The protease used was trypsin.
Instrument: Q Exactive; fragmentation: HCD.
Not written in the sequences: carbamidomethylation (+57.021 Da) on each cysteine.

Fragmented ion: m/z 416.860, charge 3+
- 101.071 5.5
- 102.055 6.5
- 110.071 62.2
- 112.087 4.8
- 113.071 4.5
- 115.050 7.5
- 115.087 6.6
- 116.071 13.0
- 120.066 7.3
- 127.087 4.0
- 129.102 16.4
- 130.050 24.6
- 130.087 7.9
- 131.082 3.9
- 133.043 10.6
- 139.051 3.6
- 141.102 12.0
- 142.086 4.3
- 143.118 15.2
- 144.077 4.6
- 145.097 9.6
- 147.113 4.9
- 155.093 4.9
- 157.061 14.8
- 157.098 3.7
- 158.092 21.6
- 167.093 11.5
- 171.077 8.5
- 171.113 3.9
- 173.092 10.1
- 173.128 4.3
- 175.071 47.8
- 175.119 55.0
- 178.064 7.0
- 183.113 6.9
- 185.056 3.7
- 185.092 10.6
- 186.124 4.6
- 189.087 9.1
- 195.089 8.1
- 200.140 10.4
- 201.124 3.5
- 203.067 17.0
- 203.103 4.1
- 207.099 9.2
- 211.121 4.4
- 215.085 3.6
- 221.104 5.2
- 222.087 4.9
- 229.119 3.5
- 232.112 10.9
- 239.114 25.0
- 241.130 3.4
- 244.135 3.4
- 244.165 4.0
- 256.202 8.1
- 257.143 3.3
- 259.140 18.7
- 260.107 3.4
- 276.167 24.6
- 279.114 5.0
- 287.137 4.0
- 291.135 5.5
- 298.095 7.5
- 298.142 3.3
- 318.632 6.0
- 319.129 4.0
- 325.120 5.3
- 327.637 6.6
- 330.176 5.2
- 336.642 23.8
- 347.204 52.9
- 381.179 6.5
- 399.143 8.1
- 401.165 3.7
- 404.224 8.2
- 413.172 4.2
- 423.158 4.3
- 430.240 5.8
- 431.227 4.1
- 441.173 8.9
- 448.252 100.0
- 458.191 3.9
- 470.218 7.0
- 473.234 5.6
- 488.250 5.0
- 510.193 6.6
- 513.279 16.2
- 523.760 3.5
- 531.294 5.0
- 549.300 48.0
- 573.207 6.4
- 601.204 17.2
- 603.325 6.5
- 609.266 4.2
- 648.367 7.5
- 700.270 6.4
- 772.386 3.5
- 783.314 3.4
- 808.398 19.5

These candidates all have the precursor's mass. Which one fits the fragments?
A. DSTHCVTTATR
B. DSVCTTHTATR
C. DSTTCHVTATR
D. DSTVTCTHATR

A, peptide DSTHCVTTATR. Matched b and y ions stand at 14 for A, 7 for B, 8 for C and 6 for D.

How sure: 99%
Annotation: imm H (110.071), imm R-NH3 (112.087), imm C(cam) (133.043), internal-TA-CO (145.097), y1-NH3 (158.092), internal-ST-H2O (171.077), internal-TA (173.092), internal-VT-CO (173.128), a2 (175.071), y1 (175.119), internal-VT-H2O (183.113), b2-H2O (185.056), internal-TT-H2O (185.092), internal-ST (189.087), internal-VT (201.124), b2 (203.067), internal-TT (203.103), internal-TH-CO (211.121), internal-TH-H2O (221.104), internal-CV-CO (232.112), internal-TH (239.114), y2-NH3 (259.140), internal-CV (260.107), y2 (276.167), internal-HC (298.095), y3-NH3 (330.176), y3 (347.204), internal-THC (399.143), b7++ (401.165), b4-H2O (423.158), y4-H2O (430.240), y4-NH3 (431.227), b4 (441.173), y4 (448.252), y8++ (473.234), y9++ (523.760), y5-H2O (531.294), y5 (549.300), a5 (573.207), b5 (601.204), y6 (648.367), b6 (700.270), b7-H2O (783.314), y7 (808.398)